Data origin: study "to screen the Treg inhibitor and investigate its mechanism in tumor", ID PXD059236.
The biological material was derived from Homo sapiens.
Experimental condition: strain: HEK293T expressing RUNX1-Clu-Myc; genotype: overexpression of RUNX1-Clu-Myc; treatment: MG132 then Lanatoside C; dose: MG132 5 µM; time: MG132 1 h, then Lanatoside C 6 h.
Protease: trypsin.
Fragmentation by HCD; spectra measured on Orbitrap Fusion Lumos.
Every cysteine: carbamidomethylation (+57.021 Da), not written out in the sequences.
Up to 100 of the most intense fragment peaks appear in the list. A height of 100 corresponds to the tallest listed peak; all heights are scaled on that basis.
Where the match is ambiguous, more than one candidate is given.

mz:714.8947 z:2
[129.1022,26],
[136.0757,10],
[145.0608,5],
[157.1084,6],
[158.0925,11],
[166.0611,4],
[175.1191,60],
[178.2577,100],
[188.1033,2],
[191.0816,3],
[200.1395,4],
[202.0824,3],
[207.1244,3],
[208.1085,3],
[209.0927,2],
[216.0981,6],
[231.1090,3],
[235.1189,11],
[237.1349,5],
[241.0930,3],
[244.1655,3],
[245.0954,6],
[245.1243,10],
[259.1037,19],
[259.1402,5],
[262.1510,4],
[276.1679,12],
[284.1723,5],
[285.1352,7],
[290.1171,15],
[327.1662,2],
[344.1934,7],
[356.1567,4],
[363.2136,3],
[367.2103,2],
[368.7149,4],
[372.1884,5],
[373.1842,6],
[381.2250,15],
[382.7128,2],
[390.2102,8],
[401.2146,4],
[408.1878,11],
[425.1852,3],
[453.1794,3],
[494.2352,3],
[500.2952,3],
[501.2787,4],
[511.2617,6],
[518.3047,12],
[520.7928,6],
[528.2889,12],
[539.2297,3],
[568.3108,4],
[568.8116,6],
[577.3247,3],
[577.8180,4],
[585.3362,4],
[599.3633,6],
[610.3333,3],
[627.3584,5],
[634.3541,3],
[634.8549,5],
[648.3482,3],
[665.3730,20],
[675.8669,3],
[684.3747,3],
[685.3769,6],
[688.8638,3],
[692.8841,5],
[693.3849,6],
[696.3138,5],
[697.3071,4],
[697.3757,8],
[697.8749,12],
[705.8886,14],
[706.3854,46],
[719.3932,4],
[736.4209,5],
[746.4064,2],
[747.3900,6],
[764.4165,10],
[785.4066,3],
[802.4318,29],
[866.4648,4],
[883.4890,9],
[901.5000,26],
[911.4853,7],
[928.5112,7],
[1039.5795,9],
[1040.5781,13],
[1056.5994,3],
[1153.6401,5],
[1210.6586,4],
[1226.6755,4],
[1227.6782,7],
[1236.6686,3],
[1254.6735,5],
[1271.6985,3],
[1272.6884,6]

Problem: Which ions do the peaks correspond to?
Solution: 175.1191 y1 | 706.3854 prec-NH3^2 | 802.4318 y6 | 901.5000 y7 | 665.3730 y5 | 259.1037 b3 | 705.8886 prec-H2O^2 | 1040.5781 y8-NH3 | 528.2889 b5 | 276.1679 y2 | 518.3047 y4 | 158.0925 y1-NH3 | 764.4165 b7 | 883.4890 y7-H2O | 1039.5795 b9 | 390.2102 y3 | 344.1934 a4 | 911.4853 b8 | 285.1352 int(HF) | 373.1842 y3-NH3 | 511.2617 b5-NH3 | 157.1084 y1-H2O | 216.0981 int(NT) | 599.3633 a6 | 747.3900 b7-NH3 | 568.8116 b10-H2O^2 M+1 | 520.7928 y8-NH3^2 | 736.4209 a7 | 237.1349 int(VH) | 259.1402 y2-NH3 | 627.3584 b6 | 1254.6735 b11 | 145.0608 b2 | 372.1884 b4 | 568.3108 b10-H2O^2 | 501.2787 y4-NH3 | 1226.6755 a11 | 241.0930 b3-H2O | 648.3482 y5-NH3 | 634.3541 y10-NH3^2 | 1236.6686 b11-H2O | 231.1090 a3 | 610.3333 b6-NH3 | 785.4066 y6-NH3 | 500.2952 y4-H2O | 202.0824 int(SN) | 382.7128 b7^2 | 188.1033 int(NT-CO) | 746.4064 b7-H2O

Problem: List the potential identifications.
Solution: GSNLRVHFKNTR, 99%

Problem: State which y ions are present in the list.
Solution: y1, y2, y3, y4, y5, y6 and y7.